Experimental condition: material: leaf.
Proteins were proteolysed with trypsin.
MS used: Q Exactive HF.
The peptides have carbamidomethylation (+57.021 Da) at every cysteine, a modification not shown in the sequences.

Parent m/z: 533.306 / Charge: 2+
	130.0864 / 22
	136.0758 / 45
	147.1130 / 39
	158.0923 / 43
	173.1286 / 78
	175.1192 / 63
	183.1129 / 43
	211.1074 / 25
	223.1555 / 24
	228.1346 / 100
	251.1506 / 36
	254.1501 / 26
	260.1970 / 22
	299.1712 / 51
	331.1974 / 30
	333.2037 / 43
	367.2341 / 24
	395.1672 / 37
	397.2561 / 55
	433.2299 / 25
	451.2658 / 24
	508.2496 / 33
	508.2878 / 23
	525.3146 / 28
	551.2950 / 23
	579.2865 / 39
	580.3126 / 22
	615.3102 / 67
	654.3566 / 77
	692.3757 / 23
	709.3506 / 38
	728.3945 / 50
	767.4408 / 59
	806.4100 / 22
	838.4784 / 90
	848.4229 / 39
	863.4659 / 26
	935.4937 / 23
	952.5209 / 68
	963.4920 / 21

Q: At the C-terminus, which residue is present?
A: That is lysine (K).

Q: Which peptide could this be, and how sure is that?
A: INALEQHIK
Probability correct: 99%

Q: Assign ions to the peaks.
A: y1-NH3 at 130.0864, y1 at 147.1130, b2-NH3 at 211.1074, int HI-CO at 223.1555, b2 at 228.1346, int HI at 251.1506, y2 at 260.1970, b3 at 299.1712, int EQH at 395.1672, y3 at 397.2561, int LEQH at 508.2496, y4-NH3 at 508.2878, y4 at 525.3146, y5 at 654.3566, y6 at 767.4408, b7 at 806.4100, y7 at 838.4784, y8-NH3 at 935.4937, y8 at 952.5209